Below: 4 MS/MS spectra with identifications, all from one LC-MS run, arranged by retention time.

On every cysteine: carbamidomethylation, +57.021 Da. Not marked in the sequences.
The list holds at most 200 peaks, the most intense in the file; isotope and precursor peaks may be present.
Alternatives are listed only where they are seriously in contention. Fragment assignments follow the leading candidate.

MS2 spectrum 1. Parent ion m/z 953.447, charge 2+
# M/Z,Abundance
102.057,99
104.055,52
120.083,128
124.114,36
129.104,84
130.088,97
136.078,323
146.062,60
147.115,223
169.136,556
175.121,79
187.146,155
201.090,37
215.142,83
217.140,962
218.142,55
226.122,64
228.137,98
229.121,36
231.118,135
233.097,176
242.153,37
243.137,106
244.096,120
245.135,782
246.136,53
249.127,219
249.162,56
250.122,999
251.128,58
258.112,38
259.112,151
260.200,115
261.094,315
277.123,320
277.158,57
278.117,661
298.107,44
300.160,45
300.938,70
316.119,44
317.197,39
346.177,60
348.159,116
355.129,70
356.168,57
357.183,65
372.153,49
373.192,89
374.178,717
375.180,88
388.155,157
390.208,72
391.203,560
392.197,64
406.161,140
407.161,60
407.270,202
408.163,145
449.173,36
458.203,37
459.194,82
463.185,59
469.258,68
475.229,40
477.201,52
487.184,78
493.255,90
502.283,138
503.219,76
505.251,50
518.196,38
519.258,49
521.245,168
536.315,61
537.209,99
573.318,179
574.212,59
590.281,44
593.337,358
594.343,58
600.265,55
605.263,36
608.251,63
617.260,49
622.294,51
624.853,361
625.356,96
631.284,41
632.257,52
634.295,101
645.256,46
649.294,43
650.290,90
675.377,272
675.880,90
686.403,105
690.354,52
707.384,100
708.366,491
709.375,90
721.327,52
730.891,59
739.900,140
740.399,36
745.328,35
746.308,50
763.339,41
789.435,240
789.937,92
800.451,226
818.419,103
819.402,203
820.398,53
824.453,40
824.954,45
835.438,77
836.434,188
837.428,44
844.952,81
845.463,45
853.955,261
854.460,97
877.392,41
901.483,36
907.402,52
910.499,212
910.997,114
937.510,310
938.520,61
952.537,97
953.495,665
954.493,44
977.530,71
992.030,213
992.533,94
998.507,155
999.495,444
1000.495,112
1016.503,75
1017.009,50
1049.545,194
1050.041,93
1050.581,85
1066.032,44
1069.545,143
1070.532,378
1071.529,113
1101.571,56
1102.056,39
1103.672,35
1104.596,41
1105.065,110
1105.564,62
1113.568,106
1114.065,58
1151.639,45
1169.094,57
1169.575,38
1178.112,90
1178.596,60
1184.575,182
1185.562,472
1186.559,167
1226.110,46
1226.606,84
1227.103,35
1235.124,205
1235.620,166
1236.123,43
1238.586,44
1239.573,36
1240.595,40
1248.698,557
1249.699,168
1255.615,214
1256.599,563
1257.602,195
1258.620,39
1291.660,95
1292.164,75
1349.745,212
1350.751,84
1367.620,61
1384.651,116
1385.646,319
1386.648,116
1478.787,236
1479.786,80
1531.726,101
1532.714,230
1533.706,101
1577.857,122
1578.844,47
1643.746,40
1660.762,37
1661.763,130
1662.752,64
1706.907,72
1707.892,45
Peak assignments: 147.12: y(1)+, 260.20: y(2)+, 407.27: y(3)+, 536.32: y(4)+, 593.34: y(5)+, 708.37: y(6)+, 836.43: y(7)+, 999.50: y(8)+, 1070.53: y(9)+, 1185.56: y(10)+, 1256.60: y(11)+, 1385.65: y(12)+, 1532.71: y(13)+, 1661.76: y(14)+, 245.14: b(2)+, 374.18: b(3)+, 521.25: b(4)+, 650.29: b(5)+, 721.33: b(6)+, 907.40: b(8)+, 129.10: y(1)-H2O+, 130.09: y(1)-NH3+, 690.35: y(6)-H2O+, 818.42: y(7)-H2O+, 819.40: y(7)-NH3+, 1238.59: y(11)-H2O+, 1239.57: y(11)-NH3+, 1367.62: y(12)-H2O+, 1643.75: y(14)-H2O+, 356.17: b(3)-H2O+, 217.14: a(2)+, 493.26: a(4)+, 258.11: ADA internal, 298.11: EAD-H2O internal, 316.12: EAD internal, 348.16: FEA internal, 390.21: EFI internal, 407.16: YQN(+0.98) internal, 408.16: MEF internal, 449.17: N(+0.98)GEF internal, 463.19: FEAD internal, 477.20: EFEA internal, 537.21: MEFE internal, 102.06: immonium E, 104.06: immonium M, 120.08: immonium F, 136.08: immonium Y, 218.14: a(2)+ M+1, 246.14: b(2)+ M+1, 375.18: b(3)+ M+1, 594.34: y(5)+ M+1, 709.38: y(6)+ M+1, 820.40: y(7)-NH3+ M+1, 1000.50: y(8)+ M+1, 1071.53: y(9)+ M+1, 1186.56: y(10)+ M+1, 1257.60: y(11)+ M+1, 1386.65: y(12)+ M+1, 1533.71: y(13)+ M+1
Likeliest peptide: LMEFEADAYQN(+0.98)GEFIK (confidence 0.99)
Organism: Carnobacterium divergens | Order taken from the database: L1-M2

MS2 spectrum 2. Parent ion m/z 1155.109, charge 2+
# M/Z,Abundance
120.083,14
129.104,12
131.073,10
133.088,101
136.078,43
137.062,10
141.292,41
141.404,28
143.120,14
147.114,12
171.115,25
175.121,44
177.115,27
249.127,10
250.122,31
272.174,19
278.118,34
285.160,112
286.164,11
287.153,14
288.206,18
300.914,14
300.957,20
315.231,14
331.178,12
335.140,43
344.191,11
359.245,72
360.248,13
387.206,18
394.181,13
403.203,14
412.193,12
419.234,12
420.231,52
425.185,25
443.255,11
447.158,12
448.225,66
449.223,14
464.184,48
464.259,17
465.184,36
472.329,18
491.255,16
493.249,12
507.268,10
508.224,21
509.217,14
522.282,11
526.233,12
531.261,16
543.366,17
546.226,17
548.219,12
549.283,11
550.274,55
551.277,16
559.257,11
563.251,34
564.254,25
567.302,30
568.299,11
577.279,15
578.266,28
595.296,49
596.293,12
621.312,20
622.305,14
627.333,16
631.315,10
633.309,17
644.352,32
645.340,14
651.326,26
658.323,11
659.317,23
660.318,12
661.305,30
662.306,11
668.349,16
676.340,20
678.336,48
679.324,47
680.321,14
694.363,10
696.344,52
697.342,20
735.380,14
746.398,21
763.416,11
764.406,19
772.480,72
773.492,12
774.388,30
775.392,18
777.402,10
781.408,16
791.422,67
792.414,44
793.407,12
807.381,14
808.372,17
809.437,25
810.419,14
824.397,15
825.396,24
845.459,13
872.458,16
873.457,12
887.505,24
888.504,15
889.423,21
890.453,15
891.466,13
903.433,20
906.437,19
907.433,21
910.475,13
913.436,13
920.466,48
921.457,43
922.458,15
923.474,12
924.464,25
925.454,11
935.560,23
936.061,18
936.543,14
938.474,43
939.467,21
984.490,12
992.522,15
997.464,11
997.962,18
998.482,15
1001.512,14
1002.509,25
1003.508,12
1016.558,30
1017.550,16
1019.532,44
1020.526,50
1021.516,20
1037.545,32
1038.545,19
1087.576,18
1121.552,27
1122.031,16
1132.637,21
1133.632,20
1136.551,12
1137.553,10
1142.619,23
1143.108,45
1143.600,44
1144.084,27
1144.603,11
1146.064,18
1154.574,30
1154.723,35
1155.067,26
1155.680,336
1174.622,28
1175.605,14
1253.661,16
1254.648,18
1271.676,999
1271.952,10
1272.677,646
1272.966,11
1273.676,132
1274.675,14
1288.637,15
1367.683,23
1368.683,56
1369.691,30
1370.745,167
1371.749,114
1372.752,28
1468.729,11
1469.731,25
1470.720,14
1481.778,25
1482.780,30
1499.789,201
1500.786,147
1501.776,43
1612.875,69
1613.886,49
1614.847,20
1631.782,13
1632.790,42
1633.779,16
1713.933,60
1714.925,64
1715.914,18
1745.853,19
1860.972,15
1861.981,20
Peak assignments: 175.12: y(1)+, 288.21: y(2)+, 359.25: y(3)+, 472.33: y(4)+, 543.37: y(5)+, 772.48: y(7)+, 887.51: y(8)+, 1016.56: y(9)+, 1174.62: y(11)+, 1271.68: y(12)+, 1370.75: y(13)+, 1499.79: y(14)+, 1612.88: y(15)+, 1713.93: y(16)+, 171.12: b(2)+, 285.16: b(3)+, 448.23: b(4)+, 595.30: b(5)+, 696.34: b(6)+, 809.44: b(7)+, 938.47: b(8)+, 1037.55: b(9)+, 1253.66: y(12)-H2O+, 1254.65: y(12)-NH3+, 627.33: y(12)-H2O++, 1481.78: y(14)-H2O+, 577.28: b(5)-H2O+, 578.27: b(5)-NH3+, 678.34: b(6)-H2O+, 679.32: b(6)-NH3+, 791.42: b(7)-H2O+, 920.47: b(8)-H2O+, 1019.53: b(9)-H2O+, 1020.53: b(9)-NH3+, 143.12: a(2)+, 420.23: a(4)+, 567.30: a(5)+, 668.35: a(6)+, 910.48: a(8)+, 249.13: FT internal, 250.12: NY-CO internal, 278.12: NY internal, 394.18: YFT-H2O internal, 412.19: YFT internal, 425.19: NYF internal, 443.26: TIEV internal, 491.26: FTIE internal, 526.23: NYFT internal, 120.08: immonium F, 136.08: immonium Y, 286.16: b(3)+ M+1, 360.25: y(3)+ M+1, 697.34: b(6)+ M+1, 888.50: y(8)+ M+1, 1038.55: b(9)+ M+1, 1272.68: y(12)+ M+1, 1273.68: y(12)+ M+2, 1274.68: y(12)+ M+3, 1371.75: y(13)+ M+1, 1372.75: y(13)+ M+2, 1482.78: y(14)-H2O+ M+1, 1500.79: y(14)+ M+1, 1613.89: y(15)+ M+1, 1714.93: y(16)+ M+1
Likeliest peptide: GLNYFTIEVPSAEDTQAIALR as its M+1 isotope (confidence 0.99)
Order taken from the database: G1-L2, S11-A12, T15-Q16

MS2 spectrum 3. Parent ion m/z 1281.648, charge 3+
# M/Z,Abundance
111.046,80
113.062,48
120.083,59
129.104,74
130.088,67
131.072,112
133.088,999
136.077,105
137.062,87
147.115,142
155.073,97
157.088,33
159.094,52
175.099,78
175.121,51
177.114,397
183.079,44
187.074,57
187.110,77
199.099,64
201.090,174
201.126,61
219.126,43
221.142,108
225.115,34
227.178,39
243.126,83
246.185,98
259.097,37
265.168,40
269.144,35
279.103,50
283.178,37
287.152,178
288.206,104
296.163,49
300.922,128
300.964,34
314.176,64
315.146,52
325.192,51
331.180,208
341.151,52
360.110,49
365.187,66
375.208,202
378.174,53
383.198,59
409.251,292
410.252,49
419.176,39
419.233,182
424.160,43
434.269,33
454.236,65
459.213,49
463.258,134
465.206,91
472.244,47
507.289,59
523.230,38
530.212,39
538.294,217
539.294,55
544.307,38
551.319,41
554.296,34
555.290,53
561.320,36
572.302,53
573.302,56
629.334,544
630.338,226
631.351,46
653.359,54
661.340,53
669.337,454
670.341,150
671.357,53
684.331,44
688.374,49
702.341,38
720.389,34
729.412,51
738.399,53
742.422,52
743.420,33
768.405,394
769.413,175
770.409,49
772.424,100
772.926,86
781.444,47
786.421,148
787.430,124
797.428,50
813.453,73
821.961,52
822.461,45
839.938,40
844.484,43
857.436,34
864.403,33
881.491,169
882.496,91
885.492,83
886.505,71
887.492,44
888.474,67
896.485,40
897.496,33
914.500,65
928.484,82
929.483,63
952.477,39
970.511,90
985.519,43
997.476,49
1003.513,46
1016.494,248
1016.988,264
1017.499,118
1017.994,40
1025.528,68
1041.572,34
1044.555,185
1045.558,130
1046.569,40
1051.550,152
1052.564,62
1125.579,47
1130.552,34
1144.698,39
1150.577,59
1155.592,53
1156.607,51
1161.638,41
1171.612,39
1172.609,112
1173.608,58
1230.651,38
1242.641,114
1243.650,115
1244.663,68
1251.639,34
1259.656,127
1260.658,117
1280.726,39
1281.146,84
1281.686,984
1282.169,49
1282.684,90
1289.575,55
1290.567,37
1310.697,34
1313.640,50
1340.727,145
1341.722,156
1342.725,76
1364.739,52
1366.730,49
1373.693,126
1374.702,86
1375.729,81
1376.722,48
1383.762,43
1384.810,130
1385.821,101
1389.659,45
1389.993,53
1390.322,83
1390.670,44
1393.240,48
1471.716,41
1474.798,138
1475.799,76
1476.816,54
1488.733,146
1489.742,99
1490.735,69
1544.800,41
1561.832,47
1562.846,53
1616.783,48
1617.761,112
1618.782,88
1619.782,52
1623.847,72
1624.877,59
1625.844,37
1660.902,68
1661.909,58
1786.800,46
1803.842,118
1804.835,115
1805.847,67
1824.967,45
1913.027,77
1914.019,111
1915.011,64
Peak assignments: 147.12: y(1)+, 246.19: y(2)+, 409.25: y(3)+, 538.29: y(4)+, 669.34: y(5)+, 768.41: y(6)+, 881.49: y(7)+, 1044.56: y(8)+, 1172.61: y(9)+, 1259.66: y(10)+, 1373.69: y(11)+, 1488.73: y(12)+, 1617.76: y(13)+, 1803.84: y(15)+, 201.09: b(2)+, 314.18: b(3)+, 472.24: b(5)+, 573.30: b(6)+, 702.34: b(7)+, 914.50: b(9)+, 1051.55: b(10)+, 1375.73: b(13)+, 688.37: b(13)++, 1474.80: b(14)+, 1561.83: b(15)+, 1660.90: b(16)+, 129.10: y(1)-H2O+, 130.09: y(1)-NH3+, 1155.59: y(9)-NH3+, 1242.64: y(10)-NH3+, 1471.72: y(12)-NH3+, 1786.80: y(15)-NH3+, 183.08: b(2)-H2O+, 296.16: b(3)-H2O+, 383.20: b(4)-H2O+, 454.24: b(5)-H2O+, 555.29: b(6)-H2O+, 684.33: b(7)-H2O+, 797.43: b(8)-H2O+, 896.49: b(9)-H2O+, 1544.80: b(15)-NH3+, 772.42: b(15)-H2O++, 821.96: b(16)-H2O++, 886.51: a(9)+, 325.19: PNI internal, 378.17: VYD internal, 424.16: MEY internal, 465.21: SVYD internal, 523.23: VMEY internal, 136.08: immonium Y, 410.25: y(3)+ M+1, 539.29: y(4)+ M+1, 670.34: y(5)+ M+1, 769.41: y(6)+ M+1, 770.41: y(6)+ M+2, 772.93: b(15)-H2O++ M+1, 822.46: b(16)-H2O++ M+1, 882.50: y(7)+ M+1, 897.50: b(9)-H2O+ M+1, 1045.56: y(8)+ M+1, 1046.57: y(8)+ M+2, 1173.61: y(9)+ M+1, 1243.65: y(10)-NH3+ M+1, 1244.66: y(10)-NH3+ M+2, 1260.66: y(10)+ M+1, 1374.70: y(11)+ M+1, 1376.72: b(13)+ M+1, 1475.80: b(14)+ M+1, 1489.74: y(12)+ M+1, 1490.74: y(12)+ M+2, 1562.85: b(15)+ M+1, 1661.91: b(16)+ M+1, 1804.84: y(15)+ M+1, 1805.85: y(15)+ M+2
Likeliest peptide: EALSATELVHPNIVSVYDVGEEDNSQYIVMEYVK as its M+2 isotope (confidence 0.99)
Order taken from the database: E1-A2, S4-A5, L8-V9, P11-I13, Y17-V19, G20-E21

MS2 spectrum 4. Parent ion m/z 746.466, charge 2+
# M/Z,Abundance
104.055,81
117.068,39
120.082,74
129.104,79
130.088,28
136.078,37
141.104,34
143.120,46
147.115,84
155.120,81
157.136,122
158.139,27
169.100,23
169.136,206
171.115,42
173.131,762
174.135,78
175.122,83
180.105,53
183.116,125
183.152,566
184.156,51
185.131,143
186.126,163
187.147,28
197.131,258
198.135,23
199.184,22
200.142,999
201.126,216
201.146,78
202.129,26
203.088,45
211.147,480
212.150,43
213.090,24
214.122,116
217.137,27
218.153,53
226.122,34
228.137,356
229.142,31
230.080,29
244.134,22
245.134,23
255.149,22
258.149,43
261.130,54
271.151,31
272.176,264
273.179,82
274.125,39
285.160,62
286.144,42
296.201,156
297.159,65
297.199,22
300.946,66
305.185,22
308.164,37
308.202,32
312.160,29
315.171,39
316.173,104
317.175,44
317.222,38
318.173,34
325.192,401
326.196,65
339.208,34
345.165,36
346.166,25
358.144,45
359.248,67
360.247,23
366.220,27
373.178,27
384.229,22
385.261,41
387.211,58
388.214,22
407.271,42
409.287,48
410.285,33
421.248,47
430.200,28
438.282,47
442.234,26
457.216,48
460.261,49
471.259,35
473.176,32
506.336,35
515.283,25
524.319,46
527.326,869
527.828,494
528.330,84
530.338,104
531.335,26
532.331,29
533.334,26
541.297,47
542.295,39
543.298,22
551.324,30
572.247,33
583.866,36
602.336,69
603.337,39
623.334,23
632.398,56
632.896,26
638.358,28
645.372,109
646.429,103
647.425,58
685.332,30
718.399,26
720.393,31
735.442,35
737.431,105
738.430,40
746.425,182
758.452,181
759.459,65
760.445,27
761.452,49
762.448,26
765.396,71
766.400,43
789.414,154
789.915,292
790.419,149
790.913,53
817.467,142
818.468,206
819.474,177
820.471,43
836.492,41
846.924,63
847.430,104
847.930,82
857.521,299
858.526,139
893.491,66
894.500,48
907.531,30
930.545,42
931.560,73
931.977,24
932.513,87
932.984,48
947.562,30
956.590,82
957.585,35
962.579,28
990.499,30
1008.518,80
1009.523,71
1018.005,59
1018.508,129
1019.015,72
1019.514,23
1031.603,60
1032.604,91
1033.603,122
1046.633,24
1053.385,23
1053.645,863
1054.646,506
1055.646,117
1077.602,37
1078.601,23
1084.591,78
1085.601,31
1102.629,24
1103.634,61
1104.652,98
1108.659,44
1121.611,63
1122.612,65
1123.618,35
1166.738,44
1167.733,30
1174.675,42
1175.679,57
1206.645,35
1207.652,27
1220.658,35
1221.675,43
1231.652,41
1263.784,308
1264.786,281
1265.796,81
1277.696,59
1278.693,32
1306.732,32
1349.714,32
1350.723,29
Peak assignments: 147.12: y(1)+, 218.15: y(2)+, 317.22: y(3)+, 530.34: y(5)+, 645.37: y(6)+, 758.45: y(7)+, 857.52: y(8)+, 956.59: y(9)+, 1053.65: y(10)+, 527.33: y(10)++, 1166.74: y(11)+, 583.87: y(11)++, 1263.78: y(12)+, 632.40: y(12)++, 228.14: b(2)+, 325.19: b(3)+, 129.10: y(1)-H2O+, 130.09: y(1)-NH3+, 201.13: y(2)-NH3+, 308.16: b(3)-NH3+, 421.25: b(4)-NH3+, 200.14: a(2)+, 297.20: a(3)+, 296.20: PVV internal, 308.20: PLP internal, 384.23: NVVA internal, 407.27: PLPV internal, 409.29: LPVV internal, 442.23: VLDN internal, 524.32: PVVLD internal, 638.36: PVVLDN internal, 201.15: a(2)+ M+1, 202.13: y(2)-NH3+ M+1, 229.14: b(2)+ M+1, 326.20: b(3)+ M+1, 527.83: y(10)++ M+1, 528.33: y(10)++ M+2, 632.90: y(12)++ M+1, 759.46: y(7)+ M+1, 858.53: y(8)+ M+1, 957.59: y(9)+ M+1, 1054.65: y(10)+ M+1, 1055.65: y(10)+ M+2, 1167.73: y(11)+ M+1, 1264.79: y(12)+ M+1, 1265.80: y(12)+ M+2
Likeliest peptide: NLPLPVVLDNVVAK as its M+1 isotope (confidence 0.99)
Order taken from the database: N1-L2, N10-V11

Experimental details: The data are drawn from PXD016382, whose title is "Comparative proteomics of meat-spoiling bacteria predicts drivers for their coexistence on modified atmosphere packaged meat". Sample details: material: bacterial cells; medium: meat simulation medium; time: exponential growth phase. The protease here was trypsin. Tandem mass spectra were obtained on Q Exactive HF-X by means of HCD fragmentation.